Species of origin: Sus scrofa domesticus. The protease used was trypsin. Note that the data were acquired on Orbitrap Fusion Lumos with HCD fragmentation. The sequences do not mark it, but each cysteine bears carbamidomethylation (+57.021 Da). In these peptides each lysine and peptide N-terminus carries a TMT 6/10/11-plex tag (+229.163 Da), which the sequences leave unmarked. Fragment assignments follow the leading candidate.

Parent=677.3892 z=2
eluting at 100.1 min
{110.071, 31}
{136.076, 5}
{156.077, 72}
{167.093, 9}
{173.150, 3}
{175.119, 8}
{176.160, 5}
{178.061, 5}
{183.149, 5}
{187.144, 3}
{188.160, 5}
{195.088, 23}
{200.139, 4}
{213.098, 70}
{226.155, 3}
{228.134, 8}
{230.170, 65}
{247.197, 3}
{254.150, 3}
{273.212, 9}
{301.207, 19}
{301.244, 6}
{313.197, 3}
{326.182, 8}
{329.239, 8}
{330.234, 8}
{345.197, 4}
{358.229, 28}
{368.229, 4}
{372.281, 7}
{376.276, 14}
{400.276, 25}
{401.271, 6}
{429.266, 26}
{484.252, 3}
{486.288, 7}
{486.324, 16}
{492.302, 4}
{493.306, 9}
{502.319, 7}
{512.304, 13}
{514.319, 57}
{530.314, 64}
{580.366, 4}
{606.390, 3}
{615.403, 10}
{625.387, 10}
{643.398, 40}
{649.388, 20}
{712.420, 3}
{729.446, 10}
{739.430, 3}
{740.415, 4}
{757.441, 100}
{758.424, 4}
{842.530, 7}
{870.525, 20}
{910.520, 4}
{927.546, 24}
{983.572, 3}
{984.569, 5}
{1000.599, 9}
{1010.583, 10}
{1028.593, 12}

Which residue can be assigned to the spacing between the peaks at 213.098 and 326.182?
That is a gap of 113.084, so it matches leucine or isoleucine (L/I) (residue mass 113.084).

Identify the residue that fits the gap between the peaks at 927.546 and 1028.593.
For a gap of 101.047, the match is threonine (T), with residue mass 101.048.

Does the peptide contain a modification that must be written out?
No, there is none to report.

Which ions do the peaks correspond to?
  156.08 y1 +H
  213.10 y2 +G
  326.18 y3 +I
  484.25 y5 +GT
  358.23 b1 +Q
  429.27 b2 +A
  530.31 b3 +T
  643.40 b4 +I
  757.44 b5 +N
  870.53 b6 +I
  927.55 b7 +G
  1028.59 b8 +T
  195.09 y2-H2O
  512.30 b3-H2O
  625.39 b4-H2O
  739.43 b5-H2O
  740.42 b5-NH3
  910.52 b7-NH3
  1010.58 b8-H2O
  330.23 a1
  401.27 a2
  502.32 a3
  615.40 a4
  729.45 a5
  842.53 a6
  1000.60 a8
  200.14 IN-CO internal
  228.13 IN internal
  110.07 imm. H
  230.17 cleaved tag

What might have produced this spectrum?
1) QATINIGTIGH	firm

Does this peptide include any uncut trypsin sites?
Missed cleavages: none.

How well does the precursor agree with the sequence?
The mass error is +1.7 ppm, as the calculated m/z is 677.3880.